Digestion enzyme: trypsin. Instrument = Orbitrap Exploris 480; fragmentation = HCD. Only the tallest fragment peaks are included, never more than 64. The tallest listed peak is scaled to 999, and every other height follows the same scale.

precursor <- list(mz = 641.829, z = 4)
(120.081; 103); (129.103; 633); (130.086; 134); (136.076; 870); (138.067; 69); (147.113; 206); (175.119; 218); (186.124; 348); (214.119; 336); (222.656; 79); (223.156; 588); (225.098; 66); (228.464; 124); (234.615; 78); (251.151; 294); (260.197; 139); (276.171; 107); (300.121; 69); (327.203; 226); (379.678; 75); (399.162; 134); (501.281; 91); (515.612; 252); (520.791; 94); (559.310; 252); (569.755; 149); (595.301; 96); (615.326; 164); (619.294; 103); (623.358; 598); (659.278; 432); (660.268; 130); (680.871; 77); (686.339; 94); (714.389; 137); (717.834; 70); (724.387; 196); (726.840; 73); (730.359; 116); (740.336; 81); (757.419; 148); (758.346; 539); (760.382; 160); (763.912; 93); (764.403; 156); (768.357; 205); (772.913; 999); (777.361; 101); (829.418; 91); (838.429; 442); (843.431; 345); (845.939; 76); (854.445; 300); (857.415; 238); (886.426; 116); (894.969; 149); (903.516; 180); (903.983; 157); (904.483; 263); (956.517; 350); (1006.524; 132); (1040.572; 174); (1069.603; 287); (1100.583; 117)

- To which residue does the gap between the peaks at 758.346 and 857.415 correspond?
  Here the gap is 99.069, a match for valine (V) with its residue mass of 99.068.

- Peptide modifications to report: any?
  Negative.

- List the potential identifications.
  1. HSSSPYVVYPSDKPFLNSDLRR (confidence 99%)

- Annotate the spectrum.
  175.119 [y1], 222.656 [y3^2], 559.310 [y9^2], 623.358 [y10^2], 680.871 [y11^2], 724.387 [y12^2], 772.913 [y13^2], 515.612 [y13^3], 854.445 [y14^2], 903.983 [y15^2], 225.098 [b2], 399.162 [b4], 659.278 [b6], 758.346 [b7], 379.678 [b7^2], 857.415 [b8], 1100.583 [y9-NH3], 763.912 [y13-H2O^2], 764.403 [y13-NH3^2], 845.939 [y14-NH3^2], 894.969 [y15-H2O^2], 740.336 [b7-H2O], 829.418 [a8], 300.121 [PSD internal], 120.081 [immonium F], 136.076 [immonium Y], 904.483 [y15^2+i]